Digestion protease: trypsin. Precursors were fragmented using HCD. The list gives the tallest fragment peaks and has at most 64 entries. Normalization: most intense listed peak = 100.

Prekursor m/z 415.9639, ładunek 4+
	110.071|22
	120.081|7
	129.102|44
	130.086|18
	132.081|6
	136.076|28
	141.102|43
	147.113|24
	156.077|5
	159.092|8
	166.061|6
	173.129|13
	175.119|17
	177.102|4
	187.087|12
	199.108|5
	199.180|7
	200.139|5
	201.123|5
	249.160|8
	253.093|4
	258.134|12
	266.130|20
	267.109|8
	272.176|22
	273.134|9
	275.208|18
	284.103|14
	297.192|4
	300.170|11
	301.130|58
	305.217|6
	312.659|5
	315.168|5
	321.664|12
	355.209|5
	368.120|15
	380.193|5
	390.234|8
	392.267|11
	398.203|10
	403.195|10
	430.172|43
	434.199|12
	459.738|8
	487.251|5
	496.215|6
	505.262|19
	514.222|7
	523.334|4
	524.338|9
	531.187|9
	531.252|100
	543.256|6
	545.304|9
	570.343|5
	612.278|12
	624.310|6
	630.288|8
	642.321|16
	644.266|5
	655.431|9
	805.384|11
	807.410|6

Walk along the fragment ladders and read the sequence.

A neutral mass of 1659.826 Da follows from the precursor at m/z 415.9639 with charge 4+.

y series (read from the C-terminus; start 19.018, water plus a proton):
y1 147.113: +128.095 = K
y2 275.208: +128.095 = K
y3 390.234: +115.026 = D
y4 505.262: +115.028 = tentatively D
y5 642.321: +137.059 = H
y6 805.384: +163.063 = Y
Difference between MH+ and the last y ion: 855.45 = a gap (residues unknown)

b series | from N-terminus | start H+ (1.007):
b2 301.130: +300.123 = a gap, perhaps H + Y, or N + W
b3 430.172: +129.042 = E
b4 543.256: +113.084 = L/I
b5 630.288: +87.032 = S

Given the precursor mass, the b ion at 630.288 and the y ion at 805.384 break bonds that are 226.17 apart: tentatively L/I + L/I

The steps fix [gap 300.123]ELS[gap 226.17]YH[gap 115.028]DKK, where a mass stands for residues that they leave open. Each L may be isoleucine.

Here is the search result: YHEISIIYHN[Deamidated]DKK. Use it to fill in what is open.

300.123 = YH (calculated 300.122)
226.17 = II (calculated 226.168)
115.028 = N[Deamidated] (calculated 115.027)
Calculated mass 1659.826 Da; observed 1659.826 Da.

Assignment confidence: confident, 99%
Interpreted peaks: 110.071 Imm-H; 129.102 y(1)-H2O; 130.086 y(1)-NH3; 136.076 Imm-Y; 147.113 y(1); 273.134 a(2); 275.208 y(2); 301.130 b(2); 312.659 y(5)-H2O²⁺; 321.664 y(5)²⁺; 368.120 internal HN[Deamidated]D; 380.193 internal HEI; 390.234 y(3); 403.195 y(6)²⁺; 430.172 b(3); 459.738 y(7)²⁺; 487.251 y(4)-H2O; 496.215 internal HN[Deamidated]DK; 505.262 y(4); 531.187 internal YHN[Deamidated]D; 543.256 b(4); 612.278 b(5)-H2O; 624.310 y(5)-H2O; 630.288 b(5); 642.321 y(5); 805.384 y(6)